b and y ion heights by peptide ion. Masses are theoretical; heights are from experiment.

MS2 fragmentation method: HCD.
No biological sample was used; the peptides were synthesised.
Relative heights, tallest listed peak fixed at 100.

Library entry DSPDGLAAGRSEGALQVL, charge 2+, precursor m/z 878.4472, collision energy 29
132.10: 34 (y1)
203.07: 11 (b2)
231.17: 50 (y2)
300.12: 8 (b3)
359.23: 24 (y3)
415.15: 8 (b4)
472.17: 29 (b5)
472.31: 8 (y4)
585.25: 61 (b6)
642.79: 74 (b14(2+))
656.29: 34 (b7)
699.34: 50 (b15(2+))
727.33: 24 (b8)
763.37: 58 (b16(2+))
777.42: 37 (y16(2+))
784.35: 8 (b9)
812.90: 53 (b17(2+))
940.45: 24 (b10)
972.55: 8 (y9)
1029.57: 68 (y10)
1100.61: 71 (y11)
1156.52: 29 (b12)
1171.64: 100 (y12)
1213.54: 13 (b13)
1284.58: 55 (b14)
1341.75: 11 (y14)
1397.67: 71 (b15)
1525.72: 13 (b16)

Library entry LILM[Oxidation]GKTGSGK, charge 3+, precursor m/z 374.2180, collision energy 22
227.18: 8 (b2)
391.20: 10 (y8(2+))
415.74: 13 (b8(2+))
447.74: 100 (y9(2+))
449.24: 2 (y5)
504.28: 28 (y10(2+))
634.35: 9 (y7)
781.39: 4 (y8)

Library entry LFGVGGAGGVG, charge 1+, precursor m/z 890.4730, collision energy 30
175.11: 7 (y2)
232.13: 9 (y3)
261.16: 47 (b2)
289.15: 18 (y4)
318.18: 100 (b3)
360.19: 9 (y5)
417.21: 14 (y6)
417.25: 8 (b4)
474.23: 56 (y7)
531.29: 12 (b6)
573.30: 11 (y8)
602.33: 20 (b7)
630.32: 30 (y9)
659.35: 14 (b8)
716.37: 28 (b9)
777.39: 8 (y10)
815.44: 20 (b10)

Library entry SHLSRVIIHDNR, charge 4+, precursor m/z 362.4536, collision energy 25
175.12: 3 (y1)
225.10: 29 (b2)
271.13: 14 (y4(2+))
289.16: 31 (y2)
291.16: 4 (b5(2+))
327.67: 3 (y5(2+))
338.18: 3 (b3)
340.70: 100 (b6(2+))
348.54: 7 (b9(3+))
370.54: 14 (y9(3+))
384.21: 2 (y6(2+))
386.88: 5 (b10(3+))
397.24: 20 (b7(2+))
404.19: 36 (y3)
408.24: 90 (y10(3+))
433.75: 1 (y7(2+))
453.78: 11 (b8(2+))
453.92: 18 (y11(3+))
541.25: 12 (y4)
555.31: 5 (y9(2+))
611.85: 2 (y10(2+))
654.33: 2 (y5)
680.38: 2 (b6)
793.47: 4 (b7)

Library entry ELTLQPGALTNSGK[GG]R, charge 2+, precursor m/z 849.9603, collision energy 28
243.13: 4 (b2)
344.18: 10 (b3)
457.27: 5 (b4)
557.80: 12 (y10(2+))
561.31: 1 (y4)
585.32: 6 (b5)
621.83: 2 (y11(2+))
675.35: 2 (y5)
728.90: 1 (y13(2+))
776.40: 6 (y6)
889.48: 5 (y7)
960.52: 2 (y8)
1017.54: 4 (y9)
1114.60: 100 (y10)
1225.64: 3 (b12)
1242.65: 11 (y11)
1355.74: 1 (y12)

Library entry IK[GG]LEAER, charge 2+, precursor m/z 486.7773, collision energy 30
175.12: 8 (y1)
304.16: 2 (y2)
356.23: 9 (b2)
375.20: 11 (y3)
430.24: 25 (y6(2+))
469.31: 3 (b3)
504.24: 22 (y4)
598.36: 1 (b4)
617.33: 100 (y5)
859.46: 29 (y6)

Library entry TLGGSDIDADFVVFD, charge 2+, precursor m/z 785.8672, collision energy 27
134.04: 4 (y1)
215.14: 8 (b2)
281.11: 100 (y2)
380.18: 11 (y3)
927.41: 6 (y8)
945.42: 25 (b10)
1092.48: 28 (b11)
1191.55: 24 (b12)
1290.62: 8 (b13)

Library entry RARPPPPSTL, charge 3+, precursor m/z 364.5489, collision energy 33
132.10: 56 (y1)
192.63: 7 (b3(2+))
228.15: 3 (b2)
233.15: 15 (y2)
241.15: 37 (b4(2+))
289.68: 100 (b5(2+))
338.21: 60 (b6(2+))
384.25: 8 (b3)
386.73: 30 (b7(2+))
430.25: 39 (b8(2+))
480.77: 7 (b9(2+))
772.46: 3 (b7)

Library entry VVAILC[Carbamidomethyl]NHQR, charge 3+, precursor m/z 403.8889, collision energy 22
175.12: 2 (y1)
199.14: 14 (b2)
270.18: 2 (b3)
303.18: 3 (y2)
357.66: 4 (y5(2+))
414.20: 21 (y6(2+))
440.24: 2 (y3)
470.74: 13 (y7(2+))
506.26: 100 (y8(2+))
554.28: 4 (y4)
555.80: 18 (y9(2+))
714.31: 9 (y5)
827.39: 10 (y6)

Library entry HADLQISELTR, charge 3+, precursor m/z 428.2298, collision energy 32
175.12: 29 (y1)
209.10: 32 (b2)
276.17: 14 (y2)
283.14: 4 (b5(2+))
303.17: 2 (y5(2+))
324.13: 38 (b3)
383.20: 1 (b7(2+))
389.25: 41 (y3)
437.21: 48 (b4)
504.26: 1 (b9(2+))
518.29: 35 (y4)
565.27: 67 (b5)
605.33: 100 (y5)
678.36: 6 (b6)
718.41: 28 (y6)

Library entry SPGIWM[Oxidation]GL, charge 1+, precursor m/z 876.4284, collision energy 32
185.09: 19 (b2)
189.12: 3 (y2)
242.11: 100 (b3)
336.16: 48 (y3)
355.20: 63 (b4)
522.24: 48 (y4)
541.28: 54 (b5)
635.32: 3 (y5)
688.31: 22 (b6)
692.34: 2 (y6)
745.33: 5 (b7)
789.40: 26 (y7)

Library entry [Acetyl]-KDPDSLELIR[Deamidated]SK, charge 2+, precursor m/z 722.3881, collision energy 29
147.11: 9 (y1)
171.11: 24 (b1)
234.14: 29 (y2)
286.14: 100 (b2)
391.23: 21 (y3)
504.31: 10 (y4)
579.82: 18 (y10(2+))
617.40: 17 (y5)
637.34: 8 (y11(2+))
698.34: 6 (b6)
746.44: 8 (y6)
946.56: 6 (y8)
1053.55: 6 (b9)
1158.64: 50 (y10)
1273.66: 23 (y11)

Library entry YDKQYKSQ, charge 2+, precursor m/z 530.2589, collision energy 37
147.08: 100 (y1)
234.11: 35 (y2)
362.20: 24 (y3)
391.21: 14 (y6(2+))
525.27: 26 (y4)
535.25: 26 (b4)
653.33: 23 (y5)
781.42: 14 (y6)
896.45: 11 (y7)

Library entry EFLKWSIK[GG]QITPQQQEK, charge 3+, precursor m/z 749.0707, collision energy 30
147.11: 8 (y1)
276.16: 5 (y2)
277.12: 26 (b2)
379.20: 13 (y6(2+))
390.20: 9 (b3)
404.21: 4 (y3)
429.72: 5 (y7(2+))
518.30: 4 (b4)
532.27: 5 (y4)
660.33: 6 (y5)
671.36: 11 (y10(2+))
704.38: 5 (b5)
757.38: 100 (y6)
791.41: 11 (b6)
858.43: 64 (y7)
904.49: 9 (b7)
921.50: 4 (b14(2+))
928.50: 7 (y14(2+))
971.52: 26 (y8)
985.05: 6 (y15(2+))
985.53: 8 (b15(2+))
1099.57: 14 (y9)
1146.63: 5 (b8)